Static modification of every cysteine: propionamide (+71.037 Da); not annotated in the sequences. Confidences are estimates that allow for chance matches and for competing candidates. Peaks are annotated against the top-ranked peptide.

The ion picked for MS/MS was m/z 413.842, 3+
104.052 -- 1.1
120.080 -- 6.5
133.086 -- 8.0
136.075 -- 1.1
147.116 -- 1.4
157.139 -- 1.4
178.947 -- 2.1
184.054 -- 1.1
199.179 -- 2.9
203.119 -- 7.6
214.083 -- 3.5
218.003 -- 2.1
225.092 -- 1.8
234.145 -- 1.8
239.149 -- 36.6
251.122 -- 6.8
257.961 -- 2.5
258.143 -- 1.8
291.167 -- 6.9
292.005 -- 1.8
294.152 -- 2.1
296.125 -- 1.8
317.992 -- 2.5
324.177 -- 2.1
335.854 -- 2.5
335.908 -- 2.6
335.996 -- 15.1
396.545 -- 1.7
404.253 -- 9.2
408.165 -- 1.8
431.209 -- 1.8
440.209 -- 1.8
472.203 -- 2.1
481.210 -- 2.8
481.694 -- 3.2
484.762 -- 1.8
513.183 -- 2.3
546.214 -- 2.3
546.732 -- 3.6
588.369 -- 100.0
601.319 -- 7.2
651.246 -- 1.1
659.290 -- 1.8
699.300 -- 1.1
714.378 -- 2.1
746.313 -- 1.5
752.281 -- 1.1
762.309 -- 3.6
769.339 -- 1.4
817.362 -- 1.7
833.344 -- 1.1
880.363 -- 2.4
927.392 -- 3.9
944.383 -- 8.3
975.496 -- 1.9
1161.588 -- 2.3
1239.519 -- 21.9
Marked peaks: 147.116 y1 +K; 294.152 y2 +M(+15.99); 431.209 y3 +H; 762.309 y6 +SED; 833.344 y7 +A; 481.210 y8^2 +Q; 546.732 y9^2 +M; 944.383 y8-NH3; 472.203 y8-H2O^2; 251.122 a2; 408.165 precursor-NH3^3; 1239.519 precursor; 104.052 immonium M; 120.080 immonium F
Top candidate: FMQASEDHM(+15.99)K
Conf.: high
Other possibilities: none found
Modified residues: oxidation on M9 | Calculated monoisotopic mass: 1238.5060 Da | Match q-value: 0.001 | Protein: Nucleoside diphosphate kinase B (LOC127374644, A0A8C4HBL2) | Residues: 37-46 | Taxon: Dicentrarchus labrax | Measured neutral mass: 1238.504 Da | Order not shown by the fragments: S5-D7

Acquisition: Organism(s): Dicentrarchus labrax. Conditions of this sample: run type: pooled QC. The protease used was trypsin. The instrument was TripleTOF 5600.